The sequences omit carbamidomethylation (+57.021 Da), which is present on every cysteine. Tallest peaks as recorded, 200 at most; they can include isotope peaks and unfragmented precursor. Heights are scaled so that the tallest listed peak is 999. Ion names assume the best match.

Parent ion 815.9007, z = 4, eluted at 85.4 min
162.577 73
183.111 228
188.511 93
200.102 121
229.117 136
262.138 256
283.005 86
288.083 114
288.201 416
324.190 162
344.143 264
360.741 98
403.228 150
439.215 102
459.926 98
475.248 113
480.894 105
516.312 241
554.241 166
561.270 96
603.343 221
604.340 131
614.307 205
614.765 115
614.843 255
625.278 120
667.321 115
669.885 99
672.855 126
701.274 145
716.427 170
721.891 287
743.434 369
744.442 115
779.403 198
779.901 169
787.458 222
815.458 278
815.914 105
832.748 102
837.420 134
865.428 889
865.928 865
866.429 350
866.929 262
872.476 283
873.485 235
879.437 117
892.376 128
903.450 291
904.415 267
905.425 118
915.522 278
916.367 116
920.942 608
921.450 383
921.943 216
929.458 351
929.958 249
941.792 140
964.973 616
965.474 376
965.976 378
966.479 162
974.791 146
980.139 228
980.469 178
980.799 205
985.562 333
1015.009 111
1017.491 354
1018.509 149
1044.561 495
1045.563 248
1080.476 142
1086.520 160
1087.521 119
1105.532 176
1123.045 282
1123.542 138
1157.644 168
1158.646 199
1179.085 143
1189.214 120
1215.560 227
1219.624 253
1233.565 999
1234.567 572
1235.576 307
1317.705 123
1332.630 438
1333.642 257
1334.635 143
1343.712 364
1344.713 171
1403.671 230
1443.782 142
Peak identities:
ion	m/z
y2 +DK	262.138
y4 +NV	475.248
y5 +K	603.343
y6 +I	716.427
y7 +A	787.458
y8 +Q	915.522
y9 +E	1044.561
y10 +I	1157.644
y11 2+ +A	614.843
y12 +D	1343.712
y13 2+ +V	721.891
y14 2+ +D	779.403
y16 2+ +GD	865.428
y17 2+ +Q	929.458
y18 2+ +A	964.973
y22 2+	1179.085
y25 3+ +AAH	879.437
b3 +[-17.0265]-QVI	324.190
b4 +D	439.215
b5 +D	554.241
b6 +A	625.278
b9 +AAH	904.415
b10 +L	1017.491
b12 +SE	1233.565
b13 +V	1332.630
b14 +A	1403.671
y17-NH3 2+	920.942
b11-H2O	1086.520
b12-H2O	1215.560
a2	183.111
precursor 3+	1087.521
int. AQ	200.102
int. ID	229.117
int. GDD	288.083
int. IDD	344.143
y14 2+ 13C	779.901
y16 2+ 13C	865.928
y16 2+ 13C2	866.429
y16 2+ 13C3	866.929
b9 13C	905.425
y17-NH3 2+ 13C	921.450
y17 2+ 13C	929.958
y18 2+ 13C	965.474
y18 2+ 13C2	965.976
y18 2+ 13C3	966.479
y9 13C	1045.563
y10 13C	1158.646
b12 13C	1234.567
b12 13C2	1235.576
b13 13C	1333.642
b13 13C2	1334.635
y12 13C	1344.713
Putative IDs:
  [-17.0265]-QVIDDAAAHLSEVAQGDDVDAIEQAIKNVDK, 99%
Modified residues: cyclisation to pyroglutamate on the N-terminus
Molecular formula: C138H222N38O53
Calculated monoisotopic mass: 3259.5844 Da
Backbone bonds with an ion: 22 of 30
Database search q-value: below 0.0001
Precursor neutral mass: 3259.574 Da

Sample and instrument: The enzyme used for digestion was trypsin. Instrument = Orbitrap Fusion Lumos; fragmentation = HCD.